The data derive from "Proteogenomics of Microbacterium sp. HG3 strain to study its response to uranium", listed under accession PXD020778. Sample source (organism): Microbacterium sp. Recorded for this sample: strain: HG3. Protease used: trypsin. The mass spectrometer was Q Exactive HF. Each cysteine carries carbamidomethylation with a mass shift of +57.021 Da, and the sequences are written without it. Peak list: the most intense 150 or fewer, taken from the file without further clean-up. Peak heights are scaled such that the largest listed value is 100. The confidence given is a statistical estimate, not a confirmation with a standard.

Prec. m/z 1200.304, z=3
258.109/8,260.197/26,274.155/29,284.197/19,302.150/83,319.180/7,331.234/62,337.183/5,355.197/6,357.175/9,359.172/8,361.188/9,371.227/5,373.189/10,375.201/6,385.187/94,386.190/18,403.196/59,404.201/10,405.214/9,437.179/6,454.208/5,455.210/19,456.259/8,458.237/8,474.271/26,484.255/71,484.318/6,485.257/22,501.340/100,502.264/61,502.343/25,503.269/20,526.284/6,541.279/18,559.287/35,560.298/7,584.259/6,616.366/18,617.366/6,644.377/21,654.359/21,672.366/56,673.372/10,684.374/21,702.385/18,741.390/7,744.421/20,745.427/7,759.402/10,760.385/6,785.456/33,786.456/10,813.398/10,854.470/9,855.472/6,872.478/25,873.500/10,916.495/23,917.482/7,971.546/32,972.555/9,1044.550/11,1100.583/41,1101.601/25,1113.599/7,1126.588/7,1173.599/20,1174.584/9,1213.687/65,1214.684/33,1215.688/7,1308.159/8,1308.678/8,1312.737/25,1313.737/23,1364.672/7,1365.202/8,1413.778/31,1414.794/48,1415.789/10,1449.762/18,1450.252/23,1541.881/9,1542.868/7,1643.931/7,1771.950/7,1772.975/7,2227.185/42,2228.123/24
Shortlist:
1) LSPGFTVGILMQEPELDETKTVLENIQDGIAIK	0.99
Mods: none; Intensity explained: 61%; Residues the ladder does not order: L1-G4, T6-V7, L10-E13, P14-D17, E18-T19, N25-I26, G29-I30, I32-K33
Ion assignments: y2 260.197, y3 331.234, y5 501.340, y6 616.366, y7 744.421, y9 971.546, y10 1100.583, y11 1213.687, y12 1312.737, y13 1413.778, y14 1541.881, y16 1771.950, y20^2+ 1113.599, b4 355.197, b5 502.264, b7 702.385, b8 759.402, b9 872.478, y5-NH3 484.318, b4-H2O 337.183, b5-H2O 484.255, b7-H2O 684.374, b8-H2O 741.390, b9-H2O 854.470, a5 474.271, QE internal 258.109, GIL internal 284.197, PGF internal 302.150, LEN internal 357.175, TVGI internal 371.227, LMQ internal 373.189, PGFT internal 403.196, GFTV internal 405.214, PELD internal 455.210, PGFTVG internal 559.287, PGFT internal isotope 404.201, b5-H2O isotope 485.257, y5 isotope 502.343, b5 isotope 503.269, y6 isotope 617.366, y7 isotope 745.427, b9-H2O isotope 855.472, y9 isotope 972.555, y11 isotope 1214.684, y11 2nd isotope 1215.688, y12 isotope 1313.737